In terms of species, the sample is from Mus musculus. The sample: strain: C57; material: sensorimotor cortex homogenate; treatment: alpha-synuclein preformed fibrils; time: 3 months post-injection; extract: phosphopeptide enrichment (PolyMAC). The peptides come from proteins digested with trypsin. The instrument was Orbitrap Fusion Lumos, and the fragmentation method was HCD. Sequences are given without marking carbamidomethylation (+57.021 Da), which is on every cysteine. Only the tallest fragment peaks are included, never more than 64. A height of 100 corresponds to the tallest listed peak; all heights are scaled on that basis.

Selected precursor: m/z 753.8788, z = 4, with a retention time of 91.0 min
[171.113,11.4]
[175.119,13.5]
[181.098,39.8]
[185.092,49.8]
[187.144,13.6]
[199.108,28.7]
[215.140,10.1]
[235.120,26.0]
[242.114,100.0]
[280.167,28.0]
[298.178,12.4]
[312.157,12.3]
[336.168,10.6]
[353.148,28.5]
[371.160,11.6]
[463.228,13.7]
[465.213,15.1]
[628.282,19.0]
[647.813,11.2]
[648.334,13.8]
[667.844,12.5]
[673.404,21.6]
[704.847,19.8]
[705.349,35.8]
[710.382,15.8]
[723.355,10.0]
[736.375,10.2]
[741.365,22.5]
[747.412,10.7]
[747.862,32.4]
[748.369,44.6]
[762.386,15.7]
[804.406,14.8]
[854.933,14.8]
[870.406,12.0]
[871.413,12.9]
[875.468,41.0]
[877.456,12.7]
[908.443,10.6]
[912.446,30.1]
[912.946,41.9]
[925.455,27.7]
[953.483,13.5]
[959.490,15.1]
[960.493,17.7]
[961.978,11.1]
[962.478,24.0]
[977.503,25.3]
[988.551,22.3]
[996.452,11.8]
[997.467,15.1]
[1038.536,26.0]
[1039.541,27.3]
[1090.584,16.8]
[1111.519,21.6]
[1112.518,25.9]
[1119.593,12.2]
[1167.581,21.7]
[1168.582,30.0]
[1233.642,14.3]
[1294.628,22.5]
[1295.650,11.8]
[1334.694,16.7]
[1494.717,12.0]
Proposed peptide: VKEYQVETIVDTLCTNMLSDKEQLR 0.99
Molecular formula: C128H214N34O45S2; Share of listed intensity explained: 35%; Backbone bonds with an ion: 15 of 24; Organism: Mus musculus; Observed mass: 3011.486 Da
Peak identities: 175.119 y1, 648.334 b5, 667.844 y11²⁺, 673.404 y5, 747.412 b6, 747.862 y12²⁺, 748.369 y12²⁺ 13C, 804.406 y13²⁺, 854.933 y14²⁺, 875.468 y7, 912.446 y15²⁺, 912.946 y15²⁺ 13C, 959.490 b8-H2O, 960.493 b8-H2O 13C, 961.978 y16²⁺, 962.478 y16²⁺ 13C, 977.503 b8, 988.551 y8, 1090.584 b9, 1119.593 y9, 1233.642 y10, 1334.694 y11, 1494.717 y12